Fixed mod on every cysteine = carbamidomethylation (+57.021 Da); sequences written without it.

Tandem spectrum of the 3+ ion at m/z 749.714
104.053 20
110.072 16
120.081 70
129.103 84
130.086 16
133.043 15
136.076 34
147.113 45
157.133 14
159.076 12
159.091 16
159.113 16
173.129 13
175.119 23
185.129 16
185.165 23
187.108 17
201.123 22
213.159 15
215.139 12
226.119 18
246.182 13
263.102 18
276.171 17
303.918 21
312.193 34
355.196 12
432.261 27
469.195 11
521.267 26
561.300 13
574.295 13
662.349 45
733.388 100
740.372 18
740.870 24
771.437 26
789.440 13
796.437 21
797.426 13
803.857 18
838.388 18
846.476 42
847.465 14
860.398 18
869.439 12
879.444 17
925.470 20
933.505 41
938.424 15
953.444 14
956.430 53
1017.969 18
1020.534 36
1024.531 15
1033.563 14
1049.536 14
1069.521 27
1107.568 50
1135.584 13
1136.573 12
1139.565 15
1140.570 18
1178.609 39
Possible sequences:
* FKTFGCGSAIASSSLATEWVK [fairly high, 90%]
PTMs: only the fixed ones; Formula: C101H155N25O31S; Calculated mass: 2246.1042 Da; Explained intensity: 55%; Bonds covered: 13 of 20; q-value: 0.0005; Species: Mus musculus; Precursor neutral mass: 2246.120 Da; Order taken from the database: F1-K2, T3-A9
Explained peaks:
147.113: y1+
246.182: y2+
432.261: y3+
561.300: y4+
662.349: y5+
733.388: y6+
846.476: y7+
933.505: y8+
1020.534: y9+
1107.568: y10+
1178.609: y11+
276.171: b2+
956.430: b9+
1069.521: b10+
129.103: y1-H2O+
130.086: y1-NH3+
938.424: b9-H2O+
157.133: int(AI-CO)
159.076: int(SA)
173.129: int(SL-CO)
185.129: int(AI)
201.123: int(SL)
120.081: immonium F
133.043: immonium C(cam)
159.091: immonium W

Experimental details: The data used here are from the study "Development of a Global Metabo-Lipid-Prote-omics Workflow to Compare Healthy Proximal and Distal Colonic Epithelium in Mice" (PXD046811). The sample originates from Mus musculus. Sample conditions: genotype: wild type; health: healthy. Digestion of the proteins employed trypsin. Spectra were acquired by HCD fragmentation; the instrument was Q Exactive HF-X.